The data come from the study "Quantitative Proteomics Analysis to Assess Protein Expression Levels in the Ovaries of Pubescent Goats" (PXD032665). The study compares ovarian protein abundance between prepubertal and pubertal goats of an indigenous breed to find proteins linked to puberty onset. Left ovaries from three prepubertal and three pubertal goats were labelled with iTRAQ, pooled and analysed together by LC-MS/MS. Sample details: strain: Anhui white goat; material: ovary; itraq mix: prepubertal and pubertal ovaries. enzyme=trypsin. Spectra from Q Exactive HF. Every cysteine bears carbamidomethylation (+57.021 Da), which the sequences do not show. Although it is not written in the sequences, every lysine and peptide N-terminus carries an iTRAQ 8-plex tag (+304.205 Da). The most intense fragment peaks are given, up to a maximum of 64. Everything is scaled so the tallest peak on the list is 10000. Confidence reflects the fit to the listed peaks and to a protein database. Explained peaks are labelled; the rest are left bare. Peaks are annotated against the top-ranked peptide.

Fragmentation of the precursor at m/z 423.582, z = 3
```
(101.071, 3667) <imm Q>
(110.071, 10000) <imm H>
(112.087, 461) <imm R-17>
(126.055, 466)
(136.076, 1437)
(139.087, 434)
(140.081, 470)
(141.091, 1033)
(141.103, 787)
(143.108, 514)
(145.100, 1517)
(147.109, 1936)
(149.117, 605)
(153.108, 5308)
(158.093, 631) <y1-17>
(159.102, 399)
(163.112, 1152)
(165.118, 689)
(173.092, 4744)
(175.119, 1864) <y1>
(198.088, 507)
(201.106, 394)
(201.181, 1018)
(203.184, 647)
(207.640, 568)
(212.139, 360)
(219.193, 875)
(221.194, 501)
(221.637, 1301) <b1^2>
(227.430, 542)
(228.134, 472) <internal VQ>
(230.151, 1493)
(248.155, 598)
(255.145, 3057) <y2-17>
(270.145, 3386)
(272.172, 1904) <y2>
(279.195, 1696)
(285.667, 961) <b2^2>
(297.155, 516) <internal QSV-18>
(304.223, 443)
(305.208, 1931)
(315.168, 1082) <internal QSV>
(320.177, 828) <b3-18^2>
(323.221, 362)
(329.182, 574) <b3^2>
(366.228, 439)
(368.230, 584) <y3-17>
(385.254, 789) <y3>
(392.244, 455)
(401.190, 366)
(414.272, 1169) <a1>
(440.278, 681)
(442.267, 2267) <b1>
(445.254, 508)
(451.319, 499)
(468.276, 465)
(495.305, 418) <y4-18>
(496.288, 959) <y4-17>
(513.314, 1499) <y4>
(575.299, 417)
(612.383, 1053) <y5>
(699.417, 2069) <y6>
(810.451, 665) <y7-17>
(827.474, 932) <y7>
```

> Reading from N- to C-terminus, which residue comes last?
R, that is, arginine.

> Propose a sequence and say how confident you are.
HQSVQLPR
How sure: 99%

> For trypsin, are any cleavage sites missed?
No missed cleavages.